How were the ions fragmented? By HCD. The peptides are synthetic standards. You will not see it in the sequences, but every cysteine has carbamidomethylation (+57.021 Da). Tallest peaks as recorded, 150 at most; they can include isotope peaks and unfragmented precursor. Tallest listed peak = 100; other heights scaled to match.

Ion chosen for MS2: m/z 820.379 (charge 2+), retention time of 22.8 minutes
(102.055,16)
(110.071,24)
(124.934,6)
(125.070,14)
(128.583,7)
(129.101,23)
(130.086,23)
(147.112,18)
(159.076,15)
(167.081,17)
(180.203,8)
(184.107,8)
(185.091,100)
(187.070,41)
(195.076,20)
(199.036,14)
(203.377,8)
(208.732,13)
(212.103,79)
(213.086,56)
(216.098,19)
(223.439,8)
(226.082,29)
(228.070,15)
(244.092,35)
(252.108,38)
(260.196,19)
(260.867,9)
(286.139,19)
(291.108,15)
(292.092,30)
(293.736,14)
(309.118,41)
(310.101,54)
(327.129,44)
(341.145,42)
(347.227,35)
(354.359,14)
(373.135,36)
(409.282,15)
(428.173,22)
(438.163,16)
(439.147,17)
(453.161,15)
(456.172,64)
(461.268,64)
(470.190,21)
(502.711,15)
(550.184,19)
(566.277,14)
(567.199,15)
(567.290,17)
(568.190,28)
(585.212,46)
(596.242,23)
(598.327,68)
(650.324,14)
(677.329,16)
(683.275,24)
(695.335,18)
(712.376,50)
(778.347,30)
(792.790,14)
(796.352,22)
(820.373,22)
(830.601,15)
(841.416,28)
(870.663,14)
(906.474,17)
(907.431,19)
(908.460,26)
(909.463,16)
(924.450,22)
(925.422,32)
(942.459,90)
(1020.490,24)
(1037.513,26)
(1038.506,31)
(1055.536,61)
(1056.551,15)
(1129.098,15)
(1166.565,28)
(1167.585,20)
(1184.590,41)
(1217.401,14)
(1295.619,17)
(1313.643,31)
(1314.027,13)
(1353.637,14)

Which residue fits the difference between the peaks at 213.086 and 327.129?
The gap amounts to 114.043; the matching residue is asparagine (N) at residue mass 114.043.

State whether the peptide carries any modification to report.
Modifications to report: none.

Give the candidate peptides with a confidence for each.
DPNEEITENHNSLK [0.99]

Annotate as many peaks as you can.
mz,ion
102.055,immonium E
110.071,immonium H
129.101,y1-H2O
130.086,y1-NH3
147.112,y1
184.107,int PN-CO
185.091,a2
195.076,b2-H2O
212.103,int PN
213.086,b2
216.098,int NE-CO
226.082,int NE-H2O
244.092,int NE
252.108,int NH
260.196,y2
309.118,b3-H2O
310.101,b3-NH3
327.129,b3
341.145,int PNE
347.227,y3
373.135,int NEE
428.173,a4
438.163,b4-H2O
439.147,b4-NH3
456.172,b4
461.268,y4
470.190,int PNEE
567.199,b5-H2O
568.190,b5-NH3
585.212,b5
598.327,y5
695.335,y6-NH3
712.376,y6
820.373,parent^2
841.416,y7
924.450,y8-H2O
925.422,y8-NH3
942.459,y8
1038.506,y9-NH3
1055.536,y9
1166.565,y10-H2O
1184.590,y10
1295.619,y11-H2O
1313.643,y11

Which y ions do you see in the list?
y1, y2, y3, y4, y5, y6, y7, y8, y9, y10 and y11.